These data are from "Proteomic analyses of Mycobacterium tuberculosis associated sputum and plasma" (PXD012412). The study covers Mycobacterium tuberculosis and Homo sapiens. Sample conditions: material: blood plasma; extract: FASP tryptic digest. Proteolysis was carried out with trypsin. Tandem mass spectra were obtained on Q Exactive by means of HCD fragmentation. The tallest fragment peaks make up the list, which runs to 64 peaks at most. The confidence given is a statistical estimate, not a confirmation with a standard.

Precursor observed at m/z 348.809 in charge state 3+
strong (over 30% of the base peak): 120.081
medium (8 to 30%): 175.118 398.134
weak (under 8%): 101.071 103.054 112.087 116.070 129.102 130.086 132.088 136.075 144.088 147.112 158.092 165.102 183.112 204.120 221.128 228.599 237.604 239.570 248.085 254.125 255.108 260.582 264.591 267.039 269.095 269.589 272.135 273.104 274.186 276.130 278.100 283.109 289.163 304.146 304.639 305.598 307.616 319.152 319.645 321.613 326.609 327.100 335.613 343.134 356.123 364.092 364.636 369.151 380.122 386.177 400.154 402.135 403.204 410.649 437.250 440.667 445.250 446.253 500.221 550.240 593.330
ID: FQVDNNNR plus a calcium ion in place of two protons (+37.947 Da), site not determined 0.90
Protein match: Alpha-2-macroglobulin (A2M, P01023)
Peak identities: immonium F at 120.081, y1 at 175.118, y2-NH3 at 272.135, y3-NH3 at 386.177, immonium R-NH3 at 112.087, y1-NH3 at 158.092, y5++ at 335.613, y2 at 289.163, immonium Q at 101.071, y5-H2O++ at 326.609, y5-NH3++ at 327.100, y4-NH3 at 500.221, parent-NH3+++ at 343.134, y3 at 403.204, y7-NH3++ at 440.667